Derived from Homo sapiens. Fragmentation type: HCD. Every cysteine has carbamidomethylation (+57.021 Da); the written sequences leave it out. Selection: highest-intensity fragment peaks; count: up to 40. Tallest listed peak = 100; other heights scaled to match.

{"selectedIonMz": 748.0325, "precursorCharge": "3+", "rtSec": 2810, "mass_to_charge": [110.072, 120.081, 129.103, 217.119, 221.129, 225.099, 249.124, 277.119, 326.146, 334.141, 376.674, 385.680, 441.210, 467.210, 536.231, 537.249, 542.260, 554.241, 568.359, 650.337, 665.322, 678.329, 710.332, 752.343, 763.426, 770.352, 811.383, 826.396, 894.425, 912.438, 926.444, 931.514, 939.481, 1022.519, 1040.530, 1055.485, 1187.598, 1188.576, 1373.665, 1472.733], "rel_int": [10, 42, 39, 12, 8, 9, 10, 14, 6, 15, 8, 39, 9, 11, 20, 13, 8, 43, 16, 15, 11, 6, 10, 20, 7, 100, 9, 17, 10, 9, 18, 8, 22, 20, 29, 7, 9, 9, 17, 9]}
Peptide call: KPPSEASELTFEGVPMTHSPT, probability 99%
PTMs: none | Molecular formula: C98H152N24O34S | Calculated mass: 2241.0623 Da | Share of listed intensity explained: 75% | Protein: Myosin light chain kinase 2, skeletal/cardiac muscle (MYLK2, Q9H1R3) | Residues: 166-186 | Species: Homo sapiens
Explained peaks:
217.119  y2
441.210  y4
542.260  y5
770.352  y7
385.680  y7^2
926.444  y9
1055.485  y10
826.396  b8
939.481  b9
1040.530  b10
1187.598  b11
1373.665  b13
1472.733  b14
752.343  y7-H2O
376.674  y7-H2O^2
1022.519  b10-H2O
678.329  b13-H2O^2
221.129  int(TF-CO)
225.099  int(HS)
249.124  int(TF)
277.119  int(FE)
326.146  int(THS)
334.141  int(FEG)
467.210  int(PMTH)
554.241  int(PMTHS)
110.072  imm(H)
120.081  imm(F)